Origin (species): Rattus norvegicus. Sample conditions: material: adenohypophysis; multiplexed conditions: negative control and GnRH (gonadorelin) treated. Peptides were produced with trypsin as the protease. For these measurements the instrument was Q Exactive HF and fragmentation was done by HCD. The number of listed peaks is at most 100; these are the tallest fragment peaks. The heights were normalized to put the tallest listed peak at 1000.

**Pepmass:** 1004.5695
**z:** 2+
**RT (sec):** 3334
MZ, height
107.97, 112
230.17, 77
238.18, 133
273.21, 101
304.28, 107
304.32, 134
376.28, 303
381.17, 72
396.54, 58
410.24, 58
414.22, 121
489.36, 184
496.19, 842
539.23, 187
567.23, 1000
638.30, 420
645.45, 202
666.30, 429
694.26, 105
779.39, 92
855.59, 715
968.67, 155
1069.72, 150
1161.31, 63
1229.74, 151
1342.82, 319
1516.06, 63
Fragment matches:
| m/z | ion |
|---|---|
| 376.28 | y1 +K[+229.1629] |
| 489.36 | y2 +L |
| 645.45 | y4 +GV |
| 855.59 | y6 +PL |
| 968.67 | y7 +L |
| 1069.72 | y8 +T |
| 1229.74 | y9 +C[+57.0215] |
| 1342.82 | y10 +L |
| 381.17 | b1 +[+229.1629]-C[+47.9847] |
| 496.19 | b2 +D |
| 567.23 | b3 +A |
| 666.30 | b4 +V |
| 779.39 | b5 +L |
| 539.23 | a3 |
| 638.30 | a4 |
| 230.17 | whole tag |
Proposed peptides: {"[+229.1629]-C[+47.9847]DAVLC[+57.0215]TLPLGVLK[+229.1629]": "very likely"}
Precursor error: +4.7 ppm
Matched intensity: 83%
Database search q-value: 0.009
Protein match: Lysine-specific histone demethylase (Kdm1a, A0ABK0LI04)
Location: 618-631
Organism: Rattus norvegicus
Order taken from the database: P9-L10, G11-V12